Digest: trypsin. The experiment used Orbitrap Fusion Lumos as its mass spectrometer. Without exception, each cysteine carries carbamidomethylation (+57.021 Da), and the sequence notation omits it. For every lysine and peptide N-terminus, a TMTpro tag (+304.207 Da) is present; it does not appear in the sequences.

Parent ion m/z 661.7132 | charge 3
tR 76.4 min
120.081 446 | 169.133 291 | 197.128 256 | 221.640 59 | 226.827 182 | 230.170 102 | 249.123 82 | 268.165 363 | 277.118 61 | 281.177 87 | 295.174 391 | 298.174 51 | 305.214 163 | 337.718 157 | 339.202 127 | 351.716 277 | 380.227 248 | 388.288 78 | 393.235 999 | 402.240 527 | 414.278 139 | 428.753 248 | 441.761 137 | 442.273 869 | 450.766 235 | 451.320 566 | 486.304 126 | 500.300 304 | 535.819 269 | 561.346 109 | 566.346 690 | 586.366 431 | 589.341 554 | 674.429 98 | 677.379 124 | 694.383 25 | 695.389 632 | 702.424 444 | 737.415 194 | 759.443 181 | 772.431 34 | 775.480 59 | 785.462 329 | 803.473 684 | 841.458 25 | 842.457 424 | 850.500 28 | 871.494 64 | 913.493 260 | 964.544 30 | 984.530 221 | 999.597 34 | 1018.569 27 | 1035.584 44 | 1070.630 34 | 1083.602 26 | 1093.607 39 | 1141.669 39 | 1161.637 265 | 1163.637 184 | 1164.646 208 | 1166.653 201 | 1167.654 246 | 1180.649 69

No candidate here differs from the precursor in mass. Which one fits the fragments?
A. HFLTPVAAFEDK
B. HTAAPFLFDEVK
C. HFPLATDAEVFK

A = HFLTPVAAFEDK. Matches among the b and y ions: 22 for A, 3 for B and 5 for C.

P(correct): 0.99
Fragment annotation:
imm. F: 120.081
internal-PV-CO: 169.133
internal-PV: 197.128
b1++: 221.640
internal-FE-CO: 249.123
internal-PVA: 268.165
internal-FE: 277.118
b2++: 295.174
internal-TPV: 298.174
cleaved tag: 305.214
internal-PVAA: 339.202
b3++: 351.716
b4-H2O++: 393.235
b4++: 402.240
a1: 414.278
b5-H2O++: 441.761
b1: 442.273
b5++: 450.766
y1: 451.320
b6++: 500.300
b7++: 535.819
a2: 561.346
y2: 566.346
b2: 589.341
a3: 674.429
y3-H2O: 677.379
y3: 695.389
b3: 702.424
a4: 775.480
b4-H2O: 785.462
b4: 803.473
y4: 842.457
y5: 913.493
y6: 984.530
b6: 999.597
b7: 1070.630
y7: 1083.602
b8: 1141.669
y8: 1180.649
Looks chimeric with: FVADIGGALR (2+, m/z 661.89): y6 586.366, b4 737.415, y8 772.431, b5 850.500, y9 871.494, b7 964.544, b8 1035.584